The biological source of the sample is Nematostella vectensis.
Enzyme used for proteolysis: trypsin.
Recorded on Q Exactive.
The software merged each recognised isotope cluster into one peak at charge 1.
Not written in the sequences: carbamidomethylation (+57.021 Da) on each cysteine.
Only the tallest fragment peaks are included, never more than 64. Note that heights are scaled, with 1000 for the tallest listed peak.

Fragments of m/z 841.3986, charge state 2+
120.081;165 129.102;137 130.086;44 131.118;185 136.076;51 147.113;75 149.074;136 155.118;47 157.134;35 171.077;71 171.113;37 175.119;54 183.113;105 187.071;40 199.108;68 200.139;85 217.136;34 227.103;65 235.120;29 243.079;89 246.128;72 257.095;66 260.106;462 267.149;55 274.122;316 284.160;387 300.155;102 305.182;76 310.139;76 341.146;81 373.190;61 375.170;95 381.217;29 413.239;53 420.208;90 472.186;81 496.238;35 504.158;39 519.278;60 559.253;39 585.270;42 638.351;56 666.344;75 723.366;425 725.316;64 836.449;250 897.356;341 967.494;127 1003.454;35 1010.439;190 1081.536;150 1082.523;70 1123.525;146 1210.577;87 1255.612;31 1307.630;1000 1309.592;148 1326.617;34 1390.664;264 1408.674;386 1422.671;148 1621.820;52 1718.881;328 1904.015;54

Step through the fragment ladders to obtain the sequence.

The precursor ion (m/z 841.3986, charge 2+) has a neutral mass of 1680.783 Da.

From a start of water plus a proton (19.018), the y ions read from the C-terminal end:
y1 147.113: +128.095 = K
y3 305.182: +158.069 = a gap, perhaps A + S, or G + T
y4 420.208: +115.026 = D
y5 519.278: +99.070 = V
y6 666.344: +147.066 = F
y7 723.366: +57.022 = G
y8 836.449: +113.083 = L/I
y9 967.494: +131.045 = M
y10 1081.536: +114.042 = N
y11 1210.577: +129.041 = E
y12 1307.630: +97.053 = P
y13 1408.674: +101.044 = T
From the last y ion to the whole peptide (MH+): 273.12 = a gap, perhaps C(+57.02) + L/I, or S + W

Series: b; read from: N-terminus; start: a proton (1.007):
b2 274.122: +273.115 = a gap, perhaps C(+57.02) + L/I, or S + W
b3 375.170: +101.048 = T

What the steps support is [273.115 Da]TPENMLGFVD[158.069 Da]K; they leave the rest open. L stands for leucine or isoleucine, which have the same mass.

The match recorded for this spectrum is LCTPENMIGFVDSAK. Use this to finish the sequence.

LC(cam) accounts for the 273.115 gap (calc. 273.115).
SA accounts for the 158.069 gap (calc. 158.069).
Peptide mass: 1680.785 Da (calculated).

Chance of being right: 0.99
Fragment matches: 1307.630 [y12], 723.366 [y7], 1408.674 [y13], 274.122 [b2], 1390.664 [y13-H2O], 836.449 [y8], 120.081 [immonium F], 1081.536 [y10], 129.102 [y1-H2O], 967.494 [y9], 375.170 [b3], 420.208 [y4], 1210.577 [y11], 200.139 [y2-H2O], 341.146 [internal PEN], 472.186 [internal PENM], 305.182 [y3], 147.113 [y1], 666.344 [y6], 246.128 [a2], 199.108 [internal TP], 227.103 [internal PE], 519.278 [y5], 130.086 [y1-NH3], 585.270 [internal PENMI], 171.113 [internal IG]